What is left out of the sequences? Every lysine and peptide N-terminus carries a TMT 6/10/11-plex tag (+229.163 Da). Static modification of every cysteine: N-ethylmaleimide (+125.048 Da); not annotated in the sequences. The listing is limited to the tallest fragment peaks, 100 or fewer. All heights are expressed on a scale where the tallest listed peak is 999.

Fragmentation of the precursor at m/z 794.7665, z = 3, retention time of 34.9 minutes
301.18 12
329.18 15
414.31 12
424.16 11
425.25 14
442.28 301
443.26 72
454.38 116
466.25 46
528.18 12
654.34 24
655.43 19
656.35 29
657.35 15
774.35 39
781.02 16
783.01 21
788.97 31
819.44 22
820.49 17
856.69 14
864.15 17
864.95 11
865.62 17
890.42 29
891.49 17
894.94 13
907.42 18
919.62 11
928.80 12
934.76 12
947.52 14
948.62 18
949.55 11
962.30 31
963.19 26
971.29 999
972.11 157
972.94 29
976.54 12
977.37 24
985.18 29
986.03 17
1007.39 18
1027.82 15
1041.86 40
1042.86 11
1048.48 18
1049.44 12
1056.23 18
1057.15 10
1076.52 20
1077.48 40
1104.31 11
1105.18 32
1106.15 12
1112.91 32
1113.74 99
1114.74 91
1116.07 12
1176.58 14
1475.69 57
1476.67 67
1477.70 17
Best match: ALNQYQTQLGEPRPDLGPR (very strong, 99%)
Theoretical neutral mass: 2381.2654 Da; Precursor error: +5.1 ppm; Share of listed intensity explained: 59%; Bond coverage: 7 of 18; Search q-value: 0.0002; Protein: Prolyl 3-hydroxylase 3 (P3h3, Q8CG70); Position in protein: 351-369; Organism: Mus musculus; Precursor neutral mass: 2381.278 Da; Residues the ladder does not order: N3-Q4, Q6-E11, P12-R13, P14-D15, L16-R19
Assignments:
- 442.28: y4
- 654.34: y6
- 454.38: y8^2+
- 985.18: y17^2+
- 1041.86: y18^2+
- 656.35: b4
- 819.44: b5
- 1475.69: b11
- 971.29: b15^2+
- 890.42: y8-NH3
- 788.97: precursor-H2O^3+
- 443.26: y4 13C
- 657.35: b4 13C
- 891.49: y8-NH3 13C

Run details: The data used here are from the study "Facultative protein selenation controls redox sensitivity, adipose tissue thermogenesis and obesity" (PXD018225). The sample comes from Mus musculus. For digestion, trypsin was used. Spectra were recorded on LTQ Orbitrap Velos using CID fragmentation. Fragment m/z values are accurate only to about 0.5.